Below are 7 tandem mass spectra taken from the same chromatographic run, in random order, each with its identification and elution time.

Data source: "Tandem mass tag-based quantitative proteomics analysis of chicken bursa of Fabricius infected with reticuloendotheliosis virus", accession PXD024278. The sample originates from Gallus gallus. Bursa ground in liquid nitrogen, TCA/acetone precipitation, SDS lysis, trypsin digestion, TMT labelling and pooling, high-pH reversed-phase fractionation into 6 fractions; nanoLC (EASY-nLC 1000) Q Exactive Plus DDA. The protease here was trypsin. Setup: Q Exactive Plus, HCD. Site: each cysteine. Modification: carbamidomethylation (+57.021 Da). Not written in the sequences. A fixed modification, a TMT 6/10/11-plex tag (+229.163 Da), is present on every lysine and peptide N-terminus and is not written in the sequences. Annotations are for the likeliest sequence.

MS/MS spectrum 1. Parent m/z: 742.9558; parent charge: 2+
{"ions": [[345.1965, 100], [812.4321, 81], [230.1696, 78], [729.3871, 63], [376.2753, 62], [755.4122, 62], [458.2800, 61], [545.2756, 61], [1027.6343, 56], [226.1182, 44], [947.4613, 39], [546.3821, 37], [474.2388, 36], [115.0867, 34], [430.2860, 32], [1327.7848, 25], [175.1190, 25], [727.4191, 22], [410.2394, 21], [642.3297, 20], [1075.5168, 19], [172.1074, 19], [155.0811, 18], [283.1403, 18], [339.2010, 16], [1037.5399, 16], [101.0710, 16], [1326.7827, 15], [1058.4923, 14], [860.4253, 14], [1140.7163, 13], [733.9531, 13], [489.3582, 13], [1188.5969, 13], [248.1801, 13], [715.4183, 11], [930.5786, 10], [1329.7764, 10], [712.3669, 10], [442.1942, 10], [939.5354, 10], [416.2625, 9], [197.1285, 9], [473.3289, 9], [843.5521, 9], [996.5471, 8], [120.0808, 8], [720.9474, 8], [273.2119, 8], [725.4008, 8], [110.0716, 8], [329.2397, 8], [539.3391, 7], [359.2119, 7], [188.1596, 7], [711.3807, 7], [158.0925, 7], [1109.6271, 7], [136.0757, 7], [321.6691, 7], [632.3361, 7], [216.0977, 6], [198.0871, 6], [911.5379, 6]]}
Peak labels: y1 at 376.2753, y2 at 489.3582, y3 at 546.3821, y6 at 843.5521, y7 at 930.5786, y8 at 1027.6343, y9 at 1140.7163, b1 at 345.1965, b2 at 458.2800, b7 at 939.5354, b8 at 996.5471, b9 at 1109.6271, b5-H2O at 725.4008, a2 at 430.2860, a7 at 911.5379, p-H2O++ at 733.9531, whole tag at 230.1696
Leading candidate: DLPSTPVGIK
Confidence in the match: confident
Probable second peptide in the scan: EDAPLGPQLQSMPSEQIR [z=3] - y1 at 175.1190, y3 at 416.2625, b2 at 474.2388, b3 at 545.2756, y5 at 632.3361, b4 at 642.3297, y6 at 729.3871, b5 at 755.4122, b6 at 812.4321, y7 at 860.4253, y8 at 947.4613, b8 at 1037.5399, y9 at 1075.5168, y10 at 1188.5969
Eluted at 24.5 min

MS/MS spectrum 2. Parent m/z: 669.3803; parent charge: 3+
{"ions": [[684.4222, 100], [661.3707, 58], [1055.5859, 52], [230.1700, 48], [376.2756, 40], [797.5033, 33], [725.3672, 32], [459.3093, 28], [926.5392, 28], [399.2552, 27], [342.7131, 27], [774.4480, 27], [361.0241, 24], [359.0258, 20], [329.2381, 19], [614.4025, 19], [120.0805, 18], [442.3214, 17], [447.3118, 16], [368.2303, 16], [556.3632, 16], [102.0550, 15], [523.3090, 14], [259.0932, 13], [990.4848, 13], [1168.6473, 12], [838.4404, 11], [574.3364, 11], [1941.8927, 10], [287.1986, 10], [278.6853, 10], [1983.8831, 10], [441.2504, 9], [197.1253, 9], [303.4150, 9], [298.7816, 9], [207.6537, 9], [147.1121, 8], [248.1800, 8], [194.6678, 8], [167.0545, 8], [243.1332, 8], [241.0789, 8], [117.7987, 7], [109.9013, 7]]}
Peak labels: y1 at 376.2756, y2 at 523.3090, y4 at 725.3672, y5 at 838.4404, b1 at 329.2381, b2 at 442.3214, b3 at 556.3632, b4 at 684.4222, b5 at 797.5033, b6 at 926.5392, b7 at 1055.5859, y2-CH4SO at 459.3093, y3-CH4SO at 574.3364, y4-CH4SO at 661.3707, y5-CH4SO at 774.4480, EE-H2O internal at 241.0789, LE internal at 243.1332, EE internal at 259.0932, Imm-E at 102.0550, whole tag at 230.1700
Leading candidate: VLNQLEELLSDM[Oxidation]K
Confidence in the match: confident
Eluted at 36.7 min

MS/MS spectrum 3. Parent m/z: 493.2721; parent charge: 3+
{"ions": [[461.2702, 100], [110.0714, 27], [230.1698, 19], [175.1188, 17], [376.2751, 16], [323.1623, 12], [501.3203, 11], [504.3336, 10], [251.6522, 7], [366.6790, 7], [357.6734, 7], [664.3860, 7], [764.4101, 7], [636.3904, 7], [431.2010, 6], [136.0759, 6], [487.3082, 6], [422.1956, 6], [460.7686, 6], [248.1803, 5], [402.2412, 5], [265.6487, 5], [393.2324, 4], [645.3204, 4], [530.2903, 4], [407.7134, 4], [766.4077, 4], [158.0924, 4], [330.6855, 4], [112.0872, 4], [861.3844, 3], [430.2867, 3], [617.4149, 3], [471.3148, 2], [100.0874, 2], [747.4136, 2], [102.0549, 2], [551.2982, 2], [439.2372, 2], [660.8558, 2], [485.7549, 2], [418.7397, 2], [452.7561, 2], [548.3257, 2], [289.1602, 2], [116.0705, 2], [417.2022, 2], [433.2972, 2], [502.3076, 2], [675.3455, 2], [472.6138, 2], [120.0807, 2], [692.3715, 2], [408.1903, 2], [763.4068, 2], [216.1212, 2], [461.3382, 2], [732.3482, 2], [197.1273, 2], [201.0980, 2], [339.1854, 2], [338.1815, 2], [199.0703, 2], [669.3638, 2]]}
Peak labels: y1 at 376.2751, y2 at 504.3336, y3 at 617.4149, b1 at 393.2324, b2 at 530.2903, b2++ at 265.6487, b3 at 645.3204, b3++ at 323.1623, b4 at 732.3482, b4++ at 366.6790, b5 at 861.3844, b5++ at 431.2010, y2-NH3 at 487.3082, b4-H2O++ at 357.6734, b5-H2O++ at 422.1956, Imm-E at 102.0549, Imm-H at 110.0714, Imm-Y at 136.0759, whole tag at 230.1698
Leading candidate: YHDSELQK
Confidence in the match: confident
Eluted at 12.4 min

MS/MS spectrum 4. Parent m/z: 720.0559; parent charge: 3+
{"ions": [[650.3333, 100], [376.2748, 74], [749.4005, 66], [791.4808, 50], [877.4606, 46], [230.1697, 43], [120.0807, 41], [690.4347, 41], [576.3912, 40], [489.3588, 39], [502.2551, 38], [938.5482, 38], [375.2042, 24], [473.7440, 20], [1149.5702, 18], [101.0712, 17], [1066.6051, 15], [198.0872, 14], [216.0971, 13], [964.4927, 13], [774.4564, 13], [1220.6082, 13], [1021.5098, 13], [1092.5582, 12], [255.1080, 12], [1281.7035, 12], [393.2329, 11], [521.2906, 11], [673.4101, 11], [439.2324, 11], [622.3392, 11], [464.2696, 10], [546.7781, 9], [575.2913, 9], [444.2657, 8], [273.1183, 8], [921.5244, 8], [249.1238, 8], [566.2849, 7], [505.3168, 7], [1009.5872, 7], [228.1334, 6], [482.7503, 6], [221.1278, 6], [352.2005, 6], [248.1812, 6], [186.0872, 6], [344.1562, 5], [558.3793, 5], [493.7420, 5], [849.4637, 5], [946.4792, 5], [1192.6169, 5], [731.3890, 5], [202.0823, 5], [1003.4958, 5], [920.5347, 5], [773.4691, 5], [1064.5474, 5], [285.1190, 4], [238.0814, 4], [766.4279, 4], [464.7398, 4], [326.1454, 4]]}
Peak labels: y1 at 376.2748, y2 at 489.3588, y3 at 576.3912, y4 at 690.4347, y5 at 791.4808, y6 at 938.5482, y7 at 1009.5872, y8 at 1066.6051, y11 at 1281.7035, b1 at 393.2329, b2 at 464.2696, b3 at 521.2906, b4 at 650.3333, b5 at 749.4005, b6 at 877.4606, b7 at 964.4927, b8 at 1021.5098, b9 at 1092.5582, b10 at 1149.5702, b11 at 1220.6082, y3-H2O at 558.3793, y4-NH3 at 673.4101, y5-H2O at 773.4691, y5-NH3 at 774.4564, y6-H2O at 920.5347, y6-NH3 at 921.5244, b5-H2O at 731.3890, b7-H2O at 946.4792, b8-H2O at 1003.4958, a4 at 622.3392, a6 at 849.4637, a11 at 1192.6169, GAG internal at 186.0872, QS-H2O internal at 198.0872, NS internal at 202.0823, QS internal at 216.0971, FT-CO internal at 221.1278, VQ internal at 228.1334, FT internal at 249.1238, QSG-H2O internal at 255.1080, QSG internal at 273.1183, QSGA internal at 344.1562, Imm-Q at 101.0712, Imm-F at 120.0807, whole tag at 230.1697
Leading candidate: YAGEVQSGAGAFTNSLK
Confidence in the match: confident
Eluted at 24.6 min

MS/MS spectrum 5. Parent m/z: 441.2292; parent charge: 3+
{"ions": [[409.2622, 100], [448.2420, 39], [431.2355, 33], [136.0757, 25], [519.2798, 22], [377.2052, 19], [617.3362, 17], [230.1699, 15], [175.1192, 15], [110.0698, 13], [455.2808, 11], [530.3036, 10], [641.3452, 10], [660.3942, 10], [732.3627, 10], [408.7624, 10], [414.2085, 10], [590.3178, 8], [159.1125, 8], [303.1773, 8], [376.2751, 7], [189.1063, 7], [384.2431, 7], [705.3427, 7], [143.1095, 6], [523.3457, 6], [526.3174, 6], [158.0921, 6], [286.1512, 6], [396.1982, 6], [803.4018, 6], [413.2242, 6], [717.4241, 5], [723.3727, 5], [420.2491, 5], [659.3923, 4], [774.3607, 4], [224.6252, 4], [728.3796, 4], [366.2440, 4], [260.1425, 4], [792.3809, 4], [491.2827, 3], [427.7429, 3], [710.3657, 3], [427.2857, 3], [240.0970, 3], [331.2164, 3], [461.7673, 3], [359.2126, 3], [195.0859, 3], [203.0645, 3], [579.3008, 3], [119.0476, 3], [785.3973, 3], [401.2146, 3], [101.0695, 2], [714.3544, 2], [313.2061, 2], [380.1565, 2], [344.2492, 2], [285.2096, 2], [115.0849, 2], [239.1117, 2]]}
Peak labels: y1 at 175.1192, y2 at 303.1773, y3 at 431.2355, y4 at 530.3036, y5 at 617.3362, y6 at 732.3627, y7 at 803.4018, b1 at 377.2052, b2 at 448.2420, b3 at 519.2798, b4 at 590.3178, b5 at 705.3427, b6 at 792.3809, y1-NH3 at 158.0921, y2-NH3 at 286.1512, y3-H2O at 413.2242, y3-NH3 at 414.2085, y6-H2O at 714.3544, b2-CH4SO at 384.2431, b3-CH4SO at 455.2808, b4-CH4SO at 526.3174, b5-CH4SO at 641.3452, b6-CH4SO at 728.3796, b6-H2O at 774.3607, a2 at 420.2491, a3 at 491.2827, DS internal at 203.0645, Imm-Q at 101.0695, whole tag at 230.1699
Leading candidate: M[Oxidation]AAADSVQQR
Confidence in the match: confident
Eluted at 8.2 min

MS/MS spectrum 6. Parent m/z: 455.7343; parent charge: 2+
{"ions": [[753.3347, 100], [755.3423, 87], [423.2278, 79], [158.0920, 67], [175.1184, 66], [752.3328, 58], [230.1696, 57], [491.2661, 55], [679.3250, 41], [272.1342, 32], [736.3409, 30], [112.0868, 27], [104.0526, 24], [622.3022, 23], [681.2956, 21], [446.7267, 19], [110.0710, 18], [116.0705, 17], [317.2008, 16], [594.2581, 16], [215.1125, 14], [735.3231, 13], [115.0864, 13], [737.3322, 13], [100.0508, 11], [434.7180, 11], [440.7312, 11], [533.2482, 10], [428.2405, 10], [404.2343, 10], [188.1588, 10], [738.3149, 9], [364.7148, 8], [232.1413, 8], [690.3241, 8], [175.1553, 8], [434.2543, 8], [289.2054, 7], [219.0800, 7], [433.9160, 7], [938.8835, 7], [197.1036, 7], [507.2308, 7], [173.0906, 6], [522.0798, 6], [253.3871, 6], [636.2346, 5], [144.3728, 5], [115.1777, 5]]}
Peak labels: y1 at 175.1184, y2 at 232.1413, y5 at 507.2308, y6 at 594.2581, b1 at 317.2008, b2 at 404.2343, b3 at 491.2661, b4 at 622.3022, b5 at 679.3250, b6 at 736.3409, y1-NH3 at 158.0920, y2-NH3 at 215.1125, y3-NH3 at 272.1342, a1 at 289.2054, p-H2O++ at 446.7267, Imm-M at 104.0526, Imm-R-NH3 at 112.0868, whole tag at 230.1696
Leading candidate: SSSMGGR
Confidence in the match: confident
Eluted at 6.7 min

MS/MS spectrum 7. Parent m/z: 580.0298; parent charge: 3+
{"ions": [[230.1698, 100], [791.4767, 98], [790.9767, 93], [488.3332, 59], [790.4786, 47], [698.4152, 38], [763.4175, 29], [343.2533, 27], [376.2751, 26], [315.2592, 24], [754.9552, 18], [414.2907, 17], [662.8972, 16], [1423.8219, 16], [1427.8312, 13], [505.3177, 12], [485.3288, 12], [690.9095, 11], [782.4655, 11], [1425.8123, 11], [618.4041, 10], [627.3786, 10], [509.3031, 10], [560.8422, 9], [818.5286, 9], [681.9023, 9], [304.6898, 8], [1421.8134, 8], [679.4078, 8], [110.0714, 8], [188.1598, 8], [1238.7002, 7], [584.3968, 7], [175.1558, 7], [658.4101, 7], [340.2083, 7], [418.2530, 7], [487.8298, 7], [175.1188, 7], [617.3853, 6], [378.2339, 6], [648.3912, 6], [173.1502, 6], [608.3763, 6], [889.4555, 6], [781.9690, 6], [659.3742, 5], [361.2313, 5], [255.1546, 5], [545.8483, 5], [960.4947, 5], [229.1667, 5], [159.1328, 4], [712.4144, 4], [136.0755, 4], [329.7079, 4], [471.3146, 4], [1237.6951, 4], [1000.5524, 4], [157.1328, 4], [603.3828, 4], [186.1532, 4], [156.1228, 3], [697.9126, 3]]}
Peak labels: y1 at 376.2751, y2 at 505.3177, y3 at 618.4041, y4++ at 488.3332, y5++ at 545.8483, y6++ at 627.3786, y7++ at 662.8972, y8++ at 698.4152, b1 at 343.2533, b2 at 414.2907, b3 at 485.3288, b4 at 648.3912, b5 at 763.4175, b6++ at 560.8422, b7++ at 617.3853, b8++ at 681.9023, b7-H2O++ at 608.3763, a1 at 315.2592, Imm-Y at 136.0755, whole tag at 230.1698
Leading candidate: IAAYDKLEK
Confidence in the match: confident
Eluted at 21.4 min